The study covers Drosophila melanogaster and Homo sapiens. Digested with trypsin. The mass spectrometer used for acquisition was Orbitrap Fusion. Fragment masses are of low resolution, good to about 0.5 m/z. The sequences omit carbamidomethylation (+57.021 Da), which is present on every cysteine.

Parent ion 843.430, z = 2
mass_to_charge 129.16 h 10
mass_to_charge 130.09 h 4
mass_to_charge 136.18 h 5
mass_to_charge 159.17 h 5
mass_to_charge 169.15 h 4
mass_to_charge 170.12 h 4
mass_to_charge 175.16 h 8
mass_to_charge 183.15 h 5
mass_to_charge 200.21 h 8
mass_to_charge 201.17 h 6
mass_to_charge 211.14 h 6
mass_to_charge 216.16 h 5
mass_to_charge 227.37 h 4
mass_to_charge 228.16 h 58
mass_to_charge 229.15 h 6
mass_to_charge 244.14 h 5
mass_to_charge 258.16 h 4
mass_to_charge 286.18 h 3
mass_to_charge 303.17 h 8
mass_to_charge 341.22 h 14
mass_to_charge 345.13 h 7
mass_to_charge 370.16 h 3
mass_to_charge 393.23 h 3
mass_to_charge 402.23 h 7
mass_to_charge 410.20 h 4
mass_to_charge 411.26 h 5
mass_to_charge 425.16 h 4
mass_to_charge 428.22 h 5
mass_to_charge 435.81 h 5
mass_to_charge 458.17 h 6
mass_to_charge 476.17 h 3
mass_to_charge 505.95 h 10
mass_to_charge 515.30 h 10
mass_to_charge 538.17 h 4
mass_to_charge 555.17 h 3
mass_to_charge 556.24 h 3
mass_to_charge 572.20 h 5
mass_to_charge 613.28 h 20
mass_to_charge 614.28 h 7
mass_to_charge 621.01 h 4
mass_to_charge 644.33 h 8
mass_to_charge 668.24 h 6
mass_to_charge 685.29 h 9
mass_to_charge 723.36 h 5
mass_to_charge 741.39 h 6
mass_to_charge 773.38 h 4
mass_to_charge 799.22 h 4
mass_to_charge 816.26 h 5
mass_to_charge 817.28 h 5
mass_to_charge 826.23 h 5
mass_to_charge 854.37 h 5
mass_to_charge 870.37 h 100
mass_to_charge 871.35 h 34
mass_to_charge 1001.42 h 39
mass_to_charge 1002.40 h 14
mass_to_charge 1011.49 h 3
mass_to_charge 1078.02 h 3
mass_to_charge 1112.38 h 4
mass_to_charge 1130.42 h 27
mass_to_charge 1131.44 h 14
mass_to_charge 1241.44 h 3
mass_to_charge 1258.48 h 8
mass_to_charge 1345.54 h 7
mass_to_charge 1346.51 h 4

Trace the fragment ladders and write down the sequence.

Precursor m/z = 843.430, charge = 2+, neutral mass = 1684.845 Da.

We read the y series from the C-terminus, starting from water plus a proton (19.018):
y1 175.16: +156.14 = R
y2 303.17: +128.01 = K/Q
y3 402.23: +99.06 = V
y4 515.30: +113.07 = L/I
y5 644.33: +129.03 = E
y6 773.38: +129.05 = E
y7 870.37: +96.99 = P
y8 1001.42: +131.05 = M
y9 1130.42: +129.00 = E
y10 1258.48: +128.06 = K/Q
y11 1345.54: +87.06 = S
MH+ - last y ion: 340.31 = a gap, not read here

b ions: N-terminus first, starting mass one proton (1.007):
b2 228.16: +227.15 = a gap (could be A + R, or K/Q + V, or L/I + N, in either order)
b3 341.22: +113.06 = L/I
b4 428.22: +87.00 = S
b5 556.24: +128.02 = K/Q
b6 685.29: +129.05 = E
b7 816.26: +130.97 = M

Reading, N- to C-terminus: {227.15}LS(K/Q)EMPEELV(K/Q)R (unresolved stretches are given as masses). L = Leu or Ile.

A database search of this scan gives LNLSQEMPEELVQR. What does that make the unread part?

Gap 227.15 -> LN (227.127)
Peptide mass: 1684.845 Da (calculated).

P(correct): 99%
Interpreted peaks:
175.16,y1 +R
303.17,y2 +Q
402.23,y3 +V
515.30,y4 +L
644.33,y5 +E
773.38,y6 +E
870.37,y7 +P
435.81,y7^2+
1001.42,y8 +M
1130.42,y9 +E
1258.48,y10 +Q
1345.54,y11 +S
228.16,b2 +LN
341.22,b3 +L
428.22,b4 +S
556.24,b5 +Q
685.29,b6 +E
816.26,b7 +M
286.18,y2-NH3
1112.38,y9-H2O
1241.44,y10-NH3
211.14,b2-NH3
410.20,b4-H2O
411.26,b4-NH3
538.17,b5-H2O
668.24,b6-NH3
799.22,b7-NH3
200.21,a2
871.35,y7 isotope
1002.40,y8 isotope
1131.44,y9 isotope
1346.51,y11 isotope